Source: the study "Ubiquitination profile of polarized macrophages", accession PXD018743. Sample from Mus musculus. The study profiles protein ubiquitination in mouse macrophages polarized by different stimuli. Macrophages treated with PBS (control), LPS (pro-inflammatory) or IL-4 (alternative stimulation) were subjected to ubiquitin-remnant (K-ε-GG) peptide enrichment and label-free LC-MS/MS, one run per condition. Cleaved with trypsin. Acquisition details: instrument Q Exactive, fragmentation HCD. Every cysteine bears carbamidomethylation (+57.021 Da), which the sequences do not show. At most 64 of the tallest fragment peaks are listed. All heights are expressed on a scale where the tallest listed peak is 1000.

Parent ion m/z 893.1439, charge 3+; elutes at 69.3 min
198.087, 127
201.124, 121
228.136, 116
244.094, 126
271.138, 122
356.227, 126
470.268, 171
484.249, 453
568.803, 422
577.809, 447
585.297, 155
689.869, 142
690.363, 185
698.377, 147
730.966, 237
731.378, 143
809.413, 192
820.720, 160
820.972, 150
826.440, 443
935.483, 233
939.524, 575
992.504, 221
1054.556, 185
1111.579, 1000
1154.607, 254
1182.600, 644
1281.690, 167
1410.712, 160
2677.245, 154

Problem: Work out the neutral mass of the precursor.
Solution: 2676.410 Da = 3 × (m/z − 1.00728).

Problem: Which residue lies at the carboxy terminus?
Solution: T (threonine).

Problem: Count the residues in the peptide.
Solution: Residues: 23.

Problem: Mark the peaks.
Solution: {"484.249": "y4", "585.297": "y5 +T", "698.377": "y6 +L", "1054.556": "y9 +DIQ", "1111.579": "y10 +G", "1182.600": "y11 +A", "1281.690": "y12 +V", "1410.712": "y13 +E", "356.227": "b2 +LK(+114.04)", "470.268": "b3 +N", "826.440": "b6 +LQD", "939.524": "b7 +I", "1154.607": "b9 +NT", "577.809": "b9 2+", "809.413": "b6-NH3", "568.803": "b9-H2O 2+", "689.869": "b11-H2O 2+", "690.363": "b11-NH3 2+", "244.094": "internal QD"}

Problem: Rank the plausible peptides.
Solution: LK(+114.04)NLQDINTLEVAGDIQLTHVQT, 99%

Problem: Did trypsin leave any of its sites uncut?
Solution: There are none.